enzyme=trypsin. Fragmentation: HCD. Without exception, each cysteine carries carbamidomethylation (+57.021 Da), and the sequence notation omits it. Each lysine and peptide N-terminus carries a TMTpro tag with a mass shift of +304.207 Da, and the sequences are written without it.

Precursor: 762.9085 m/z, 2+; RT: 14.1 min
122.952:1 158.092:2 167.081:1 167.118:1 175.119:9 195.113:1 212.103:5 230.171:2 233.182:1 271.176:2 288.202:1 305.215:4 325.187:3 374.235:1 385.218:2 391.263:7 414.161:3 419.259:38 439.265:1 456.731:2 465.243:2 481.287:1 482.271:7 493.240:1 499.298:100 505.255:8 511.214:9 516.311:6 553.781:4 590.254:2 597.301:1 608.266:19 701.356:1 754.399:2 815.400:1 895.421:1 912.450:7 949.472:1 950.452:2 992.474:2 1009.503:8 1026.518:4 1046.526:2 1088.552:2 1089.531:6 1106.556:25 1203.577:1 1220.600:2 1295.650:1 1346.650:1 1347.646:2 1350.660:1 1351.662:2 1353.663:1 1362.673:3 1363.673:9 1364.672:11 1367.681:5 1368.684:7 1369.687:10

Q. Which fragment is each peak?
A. 175.119 -> y1 | 288.202 -> y2 | 499.298 -> y4 | 701.356 -> y6 | 815.400 -> y7 | 912.450 -> y8 | 456.731 -> y8^2 | 1009.503 -> y9 | 505.255 -> y9^2 | 1106.556 -> y10 | 553.781 -> y10^2 | 419.259 -> b1 | 516.311 -> b2 | 1026.518 -> b7 | 158.092 -> y1-NH3 | 271.176 -> y2-NH3 | 385.218 -> y3-NH3 | 481.287 -> y4-H2O | 482.271 -> y4-NH3 | 597.301 -> y5-NH3 | 895.421 -> y8-NH3 | 992.474 -> y9-NH3 | 1088.552 -> y10-H2O | 1089.531 -> y10-NH3 | 391.263 -> a1 | 754.399 -> precursor-NH3^2 | 167.118 -> internal-PP-CO | 195.113 -> internal-PP | 212.103 -> internal-PN | 325.187 -> internal-PNL | 414.161 -> internal-PNSD | 493.240 -> internal-PPPNS | 511.214 -> internal-PPNSD | 608.266 -> internal-PPPNSD | 305.215 -> tag ion

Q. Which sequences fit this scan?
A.
1. NPPPNSDPNLR [99%]

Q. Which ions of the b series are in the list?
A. b1, b2 and b7.

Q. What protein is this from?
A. Far upstream element-binding protein 3 (FUBP3, Q96I24), residues 393 to 403.